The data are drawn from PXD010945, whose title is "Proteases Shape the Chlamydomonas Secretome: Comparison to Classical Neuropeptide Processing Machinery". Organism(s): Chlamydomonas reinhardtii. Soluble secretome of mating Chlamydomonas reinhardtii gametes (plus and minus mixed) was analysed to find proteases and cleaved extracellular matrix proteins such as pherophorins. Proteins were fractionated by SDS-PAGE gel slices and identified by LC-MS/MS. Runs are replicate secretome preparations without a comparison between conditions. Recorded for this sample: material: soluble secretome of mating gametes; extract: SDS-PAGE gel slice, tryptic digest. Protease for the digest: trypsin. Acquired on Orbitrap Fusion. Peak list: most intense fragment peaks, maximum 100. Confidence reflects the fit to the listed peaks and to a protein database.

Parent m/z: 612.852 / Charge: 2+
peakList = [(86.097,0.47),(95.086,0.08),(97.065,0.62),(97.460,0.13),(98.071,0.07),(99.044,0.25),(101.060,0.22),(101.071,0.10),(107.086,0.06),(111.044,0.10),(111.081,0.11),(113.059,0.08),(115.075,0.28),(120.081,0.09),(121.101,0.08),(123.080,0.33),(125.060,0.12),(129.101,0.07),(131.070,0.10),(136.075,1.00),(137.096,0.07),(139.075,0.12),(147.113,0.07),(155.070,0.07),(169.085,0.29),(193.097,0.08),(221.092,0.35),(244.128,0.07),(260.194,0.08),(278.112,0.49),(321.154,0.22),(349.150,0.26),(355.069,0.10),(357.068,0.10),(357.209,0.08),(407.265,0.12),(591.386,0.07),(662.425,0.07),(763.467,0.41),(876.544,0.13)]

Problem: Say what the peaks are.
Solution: 86.097 -> Imm-L/I, 120.081 -> Imm-F, 129.101 -> y1-H2O, 136.075 -> Imm-Y, 147.113 -> y1, 193.097 -> a2, 221.092 -> b2, 244.128 -> internal-TAA, 260.194 -> y2, 278.112 -> b3, 321.154 -> a4, 349.150 -> b4, 407.265 -> y3, 591.386 -> y5, 662.425 -> y6, 763.467 -> y7, 876.544 -> y8

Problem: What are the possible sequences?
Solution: YGGAITAALFLK (prob. 0.99)

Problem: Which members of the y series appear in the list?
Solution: y1, y2, y3, y5, y6, y7 and y8.

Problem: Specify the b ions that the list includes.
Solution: b2, b3 and b4.